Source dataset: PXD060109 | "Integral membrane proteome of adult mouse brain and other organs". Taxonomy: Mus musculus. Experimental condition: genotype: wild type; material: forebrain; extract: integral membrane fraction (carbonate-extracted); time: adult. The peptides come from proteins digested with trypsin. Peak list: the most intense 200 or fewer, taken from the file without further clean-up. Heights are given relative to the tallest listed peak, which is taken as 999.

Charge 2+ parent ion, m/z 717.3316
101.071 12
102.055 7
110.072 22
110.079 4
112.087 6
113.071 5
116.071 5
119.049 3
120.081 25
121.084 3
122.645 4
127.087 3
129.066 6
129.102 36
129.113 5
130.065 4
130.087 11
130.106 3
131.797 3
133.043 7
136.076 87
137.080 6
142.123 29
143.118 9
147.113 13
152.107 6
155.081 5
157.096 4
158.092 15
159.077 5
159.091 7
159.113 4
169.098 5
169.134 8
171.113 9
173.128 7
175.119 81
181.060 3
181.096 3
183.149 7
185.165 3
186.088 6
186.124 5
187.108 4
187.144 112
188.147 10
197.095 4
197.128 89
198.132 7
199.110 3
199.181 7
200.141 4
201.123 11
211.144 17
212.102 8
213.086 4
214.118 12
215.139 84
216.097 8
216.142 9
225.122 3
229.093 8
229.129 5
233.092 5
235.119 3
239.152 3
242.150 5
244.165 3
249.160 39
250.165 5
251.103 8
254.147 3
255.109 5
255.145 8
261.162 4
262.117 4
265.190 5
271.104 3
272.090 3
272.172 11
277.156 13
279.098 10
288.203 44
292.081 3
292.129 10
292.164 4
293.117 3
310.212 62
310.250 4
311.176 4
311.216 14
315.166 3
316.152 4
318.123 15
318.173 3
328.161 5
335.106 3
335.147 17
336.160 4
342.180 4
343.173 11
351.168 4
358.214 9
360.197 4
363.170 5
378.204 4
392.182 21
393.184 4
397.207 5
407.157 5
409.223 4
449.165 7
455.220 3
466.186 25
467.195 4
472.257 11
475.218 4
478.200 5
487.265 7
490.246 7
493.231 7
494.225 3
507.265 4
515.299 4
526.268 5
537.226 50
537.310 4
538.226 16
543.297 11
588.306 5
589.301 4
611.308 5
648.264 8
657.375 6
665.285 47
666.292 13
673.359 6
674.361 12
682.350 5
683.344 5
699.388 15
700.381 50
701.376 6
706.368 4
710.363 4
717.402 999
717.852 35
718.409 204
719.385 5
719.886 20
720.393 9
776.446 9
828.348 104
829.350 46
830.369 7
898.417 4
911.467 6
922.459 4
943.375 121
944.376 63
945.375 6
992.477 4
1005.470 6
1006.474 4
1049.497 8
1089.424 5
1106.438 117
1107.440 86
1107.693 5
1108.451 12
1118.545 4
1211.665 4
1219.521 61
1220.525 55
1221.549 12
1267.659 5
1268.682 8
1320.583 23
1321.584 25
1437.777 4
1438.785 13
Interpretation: ITLYDYQAMC(+57.02)R
Conf.: 99%
PTMs: carbamidomethylation on C10; Calculated mass: 1432.6479 Da; Precursor error: +0.5 ppm; Backbone bonds with an ion: 9 of 10; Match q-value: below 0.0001; Protein: Voltage-dependent calcium channel subunit alpha-2/delta-3 (Cacna2d3, Q9Z1L5); Protein positions: 898-908
Peaks accounted for:
Imm-Q 101.071
Imm-R-17 112.087
Imm-R 129.113
Imm-C(cam) 133.043
Imm-Y 136.076
Imm-Y M+1 137.080
y1-17 158.092
y1 175.119
a2 187.144
a2 M+1 188.147
b2-18 197.128
b2-18 M+1 198.132
b2 215.139
b2 M+1 216.142
int. LY-28 249.160
int. LY-28 M+1 250.165
int. YD-28 251.103
int. LY 277.156
int. YD 279.098
int. MC(+57.02) 292.081
int. YQ 292.129
b3-18 310.212
b3-18 M+1 311.216
y2-17 318.123
y2 335.147
int. TLY 378.204
int. LYD 392.182
int. LYD M+1 393.184
int. DYQ 407.157
y3-17 449.165
y3 466.186
int. TLYD 493.231
y4 537.226
y4 M+1 538.226
b5-18 588.306
y5-17 648.264
y5 665.285
y5 M+1 666.292
y6 828.348
y6 M+1 829.350
y7 943.375
y7 M+1 944.376
y7 M+2 945.375
y8 1106.438
y8 M+1 1107.440
y8 M+2 1108.451
y9 1219.521
y9 M+1 1220.525